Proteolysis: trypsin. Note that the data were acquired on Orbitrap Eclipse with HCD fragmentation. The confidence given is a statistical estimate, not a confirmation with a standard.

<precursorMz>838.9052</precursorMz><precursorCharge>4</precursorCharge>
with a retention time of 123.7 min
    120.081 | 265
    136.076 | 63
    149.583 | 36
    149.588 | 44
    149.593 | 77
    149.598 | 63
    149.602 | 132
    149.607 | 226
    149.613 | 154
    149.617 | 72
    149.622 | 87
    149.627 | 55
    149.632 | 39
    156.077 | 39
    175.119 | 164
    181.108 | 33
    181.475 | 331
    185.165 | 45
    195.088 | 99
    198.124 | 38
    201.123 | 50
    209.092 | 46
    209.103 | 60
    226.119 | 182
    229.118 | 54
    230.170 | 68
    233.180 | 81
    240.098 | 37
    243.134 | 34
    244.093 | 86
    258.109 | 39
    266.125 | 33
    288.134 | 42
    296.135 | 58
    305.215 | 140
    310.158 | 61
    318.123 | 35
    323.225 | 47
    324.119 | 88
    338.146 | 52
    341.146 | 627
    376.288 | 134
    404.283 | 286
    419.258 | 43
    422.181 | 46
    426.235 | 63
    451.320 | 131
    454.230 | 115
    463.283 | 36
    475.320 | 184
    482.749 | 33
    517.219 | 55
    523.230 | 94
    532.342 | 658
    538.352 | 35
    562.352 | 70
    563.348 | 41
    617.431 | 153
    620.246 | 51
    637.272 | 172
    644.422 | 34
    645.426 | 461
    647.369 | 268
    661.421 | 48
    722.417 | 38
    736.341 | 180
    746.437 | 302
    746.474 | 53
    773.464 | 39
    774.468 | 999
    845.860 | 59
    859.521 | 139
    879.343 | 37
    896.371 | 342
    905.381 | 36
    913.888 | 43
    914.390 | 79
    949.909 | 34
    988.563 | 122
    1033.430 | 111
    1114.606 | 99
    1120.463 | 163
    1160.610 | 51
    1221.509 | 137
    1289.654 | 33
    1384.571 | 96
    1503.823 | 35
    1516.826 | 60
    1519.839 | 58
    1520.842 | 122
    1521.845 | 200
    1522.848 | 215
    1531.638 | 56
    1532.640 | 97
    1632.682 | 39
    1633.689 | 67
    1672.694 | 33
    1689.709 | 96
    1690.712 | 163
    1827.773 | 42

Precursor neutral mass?
Neutral mass = 4 × (m/z − 1.00728) = 3351.592 Da.

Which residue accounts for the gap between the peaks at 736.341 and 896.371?
gap=160.030; residue=cysteine (C) with carbamidomethylation; residue mass=160.031

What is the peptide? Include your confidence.
(+304.21)-VAGLEPQDLVEAHGTFYTSHC(+57.02)VNTSC(+57.02)R (99%)

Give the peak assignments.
{"120.081": "imm. F", "136.076": "imm. Y", "175.119": "y1", "181.108": "int. AH-CO", "195.088": "int. HG", "198.124": "int. PQ-CO", "201.123": "int. DL-CO", "209.103": "int. AH", "226.119": "int. PQ", "229.118": "int. DL", "243.134": "int. LE", "244.093": "int. QD", "266.125": "int. AHG", "296.135": "int. HGT", "305.215": "tag ion", "318.123": "y2-NH3", "338.146": "int. EAH", "341.146": "int. PQD", "376.288": "a1", "404.283": "b1", "422.181": "y3", "454.230": "int. PQDL", "475.320": "b2", "517.219": "y8^2", "523.230": "y4", "532.342": "b3", "617.431": "a4", "620.246": "y5-NH3", "637.272": "y5", "645.426": "b4", "736.341": "y6", "746.474": "a5", "774.468": "b5", "879.343": "y7-NH3", "896.371": "y7", "905.381": "y15-NH3^2", "913.888": "y15^2", "914.390": "y15^2 isotope", "1033.430": "y8", "1114.606": "b8", "1120.463": "y9", "1221.509": "y10", "1384.571": "y11", "1531.638": "y12", "1532.640": "y12 isotope", "1632.682": "y13", "1633.689": "y13 isotope", "1672.694": "y14-NH3", "1689.709": "y14", "1690.712": "y14 isotope"}

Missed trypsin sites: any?
None were missed.